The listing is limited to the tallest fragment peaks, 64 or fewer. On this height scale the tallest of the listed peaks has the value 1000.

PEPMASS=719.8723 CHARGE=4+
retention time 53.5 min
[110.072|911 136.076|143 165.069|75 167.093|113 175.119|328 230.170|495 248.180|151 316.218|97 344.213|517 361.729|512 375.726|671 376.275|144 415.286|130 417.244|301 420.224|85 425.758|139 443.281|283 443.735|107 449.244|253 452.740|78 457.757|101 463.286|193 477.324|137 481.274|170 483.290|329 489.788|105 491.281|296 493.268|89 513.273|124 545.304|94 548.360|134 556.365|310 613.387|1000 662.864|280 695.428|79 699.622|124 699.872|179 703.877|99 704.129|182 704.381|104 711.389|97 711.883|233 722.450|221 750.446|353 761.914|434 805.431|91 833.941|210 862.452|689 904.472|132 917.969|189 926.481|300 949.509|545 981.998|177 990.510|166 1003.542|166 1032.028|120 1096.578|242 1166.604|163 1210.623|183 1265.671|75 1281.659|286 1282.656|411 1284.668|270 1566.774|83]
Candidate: (+229.16)-NVLGHM(+15.99)QQGGSPTPFDRNFATK(+229.16)
Assignment confidence: 0.99
Alternative assignments: -
Modified residues: a TMT 6/10/11-plex tag on the N-terminus, oxidation on M6 and a TMT 6/10/11-plex tag on K22
Elemental formula: C120[13C]8H200N34[15N]2O37S
Calculated monoisotopic mass: 2875.4805 Da
Mass error: -7.1 ppm
Cleavages seen: 17 of 21
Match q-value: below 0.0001
Protein match: ATP-dependent 6-phosphofructokinase, muscle type (PFKM, Q867C9)
Precursor neutral mass: 2875.460 Da
Order not fixed by the main ion series: P12-T13, P14-D16, R17-N18
What each peak is: 110.072 is H immonium | 230.170 is tag ion | 316.218 is a1 | 344.213 is b1 | 375.726 is b5^2 | 376.275 is y1 | 415.286 is a2 | 443.281 is b2 | 449.244 is b6^2 | 477.324 is y2 | 483.290 is y6^2 | 513.273 is b7^2 | 548.360 is y3 | 556.365 is b3 | 613.387 is b4 | 662.864 is y9^2 | 695.428 is y4 | 703.877 is p-CH4SO^4 | 704.129 is p-CH4SO^4 iso1 | 704.381 is y10-H2O^2 | 722.450 is a5 | 750.446 is b5 | 761.914 is y11^2 | 805.431 is y12^2 | 833.941 is y13^2 | 862.452 is y14^2 | 917.969 is y15-NH3^2 | 926.481 is y15^2 | 981.998 is y16-NH3^2 | 990.510 is y16^2 | 1210.623 is b9
Likely co-fragmented peptide: (+229.16)-NFPSQTVYVR (2+, m/z 720.39): 175.119 is y1 | 491.281 is b2 | 904.472 is b6 | 949.509 is y8 | 1003.542 is b7 | 1096.578 is y9 | 1166.604 is b8 | 1265.671 is b9

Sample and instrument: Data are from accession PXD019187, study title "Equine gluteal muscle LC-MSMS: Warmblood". The sample comes from Equus caballus. Sample conditions: strain: Warmblood; material: gluteus medius muscle; mixed groups: myofibrillar myopathy and control horses in one TMT10 set; extract: RIPA buffer protein extract, tryptic peptides. The peptides come from proteins digested with trypsin. Acquired on Q Exactive HF.